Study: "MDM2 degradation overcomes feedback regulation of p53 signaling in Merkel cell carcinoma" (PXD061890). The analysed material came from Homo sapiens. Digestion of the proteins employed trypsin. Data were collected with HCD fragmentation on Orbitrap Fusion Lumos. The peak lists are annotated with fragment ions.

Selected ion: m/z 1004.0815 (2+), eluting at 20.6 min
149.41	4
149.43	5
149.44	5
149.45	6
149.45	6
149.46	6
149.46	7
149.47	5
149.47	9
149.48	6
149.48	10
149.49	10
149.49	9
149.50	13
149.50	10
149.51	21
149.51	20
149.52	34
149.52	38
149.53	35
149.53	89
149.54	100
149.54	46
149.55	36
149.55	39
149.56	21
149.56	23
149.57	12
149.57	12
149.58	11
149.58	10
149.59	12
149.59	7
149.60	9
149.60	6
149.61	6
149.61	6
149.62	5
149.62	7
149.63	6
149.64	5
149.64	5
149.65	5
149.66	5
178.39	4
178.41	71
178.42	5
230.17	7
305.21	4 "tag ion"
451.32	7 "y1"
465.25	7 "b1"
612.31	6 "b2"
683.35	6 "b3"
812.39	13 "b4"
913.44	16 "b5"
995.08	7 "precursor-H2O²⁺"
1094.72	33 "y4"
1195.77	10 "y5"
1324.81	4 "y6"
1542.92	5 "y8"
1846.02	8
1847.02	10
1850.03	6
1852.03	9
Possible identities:
* (tmtpro)-C(cam)FAETPNK(tmtpro)K(tmtpro) (prob. 0.90)
Modified residues: a TMTpro tag on the N-terminus, carbamidomethylation on C1, a TMTpro tag on K8 and a TMTpro tag on K9 | Chemical formula: C71[13C]21H150N16[15N]6O24S | Error: +2.2 ppm | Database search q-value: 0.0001 | Protein: 116 kDa U5 small nuclear ribonucleoprotein component (EFTUD2, Q15029) | Protein positions: 674-682 | Species: Homo sapiens | Neutral mass: 2006.148 Da